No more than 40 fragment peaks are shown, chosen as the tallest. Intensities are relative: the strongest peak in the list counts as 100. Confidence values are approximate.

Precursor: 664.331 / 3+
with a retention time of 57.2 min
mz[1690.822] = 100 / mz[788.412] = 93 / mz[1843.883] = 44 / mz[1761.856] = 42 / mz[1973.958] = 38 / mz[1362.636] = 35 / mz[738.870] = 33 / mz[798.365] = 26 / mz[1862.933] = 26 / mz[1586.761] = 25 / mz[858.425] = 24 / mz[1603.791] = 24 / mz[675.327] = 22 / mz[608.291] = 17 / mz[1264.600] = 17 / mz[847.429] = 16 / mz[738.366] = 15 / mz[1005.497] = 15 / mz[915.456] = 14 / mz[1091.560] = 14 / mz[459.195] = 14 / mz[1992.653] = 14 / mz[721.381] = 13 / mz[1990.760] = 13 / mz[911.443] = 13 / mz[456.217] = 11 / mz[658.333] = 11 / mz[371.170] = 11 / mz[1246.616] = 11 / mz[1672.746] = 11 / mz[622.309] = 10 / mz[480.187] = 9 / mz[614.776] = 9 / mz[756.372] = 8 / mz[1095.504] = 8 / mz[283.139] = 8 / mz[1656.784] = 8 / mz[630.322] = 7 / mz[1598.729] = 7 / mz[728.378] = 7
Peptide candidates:
#1 GATASQLEEVFHSEKETK (very strong, 99%)
Share of listed intensity explained: 40% | Bonds covered: 9 of 17 | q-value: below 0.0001 | Protein's organism: Homo sapiens
Explained peaks:
ion	m/z
y6	721.381
y7	858.425
y8	1005.497
y11	1362.636
y12^2	738.366
y13	1603.791
y14	1690.822
y15	1761.856
y16	1862.933
y13-NH3	1586.761
b4-H2O	283.139
p-H2O^3	658.333

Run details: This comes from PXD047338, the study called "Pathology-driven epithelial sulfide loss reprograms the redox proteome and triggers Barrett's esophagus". The sample analysed here came from Homo sapiens. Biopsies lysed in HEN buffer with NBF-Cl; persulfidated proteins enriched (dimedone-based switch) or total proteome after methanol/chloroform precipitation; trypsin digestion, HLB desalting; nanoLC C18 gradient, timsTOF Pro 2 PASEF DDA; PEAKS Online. Sample details: material: esophageal biopsy. Proteins were digested with trypsin. Measured on timsTOF Pro 2.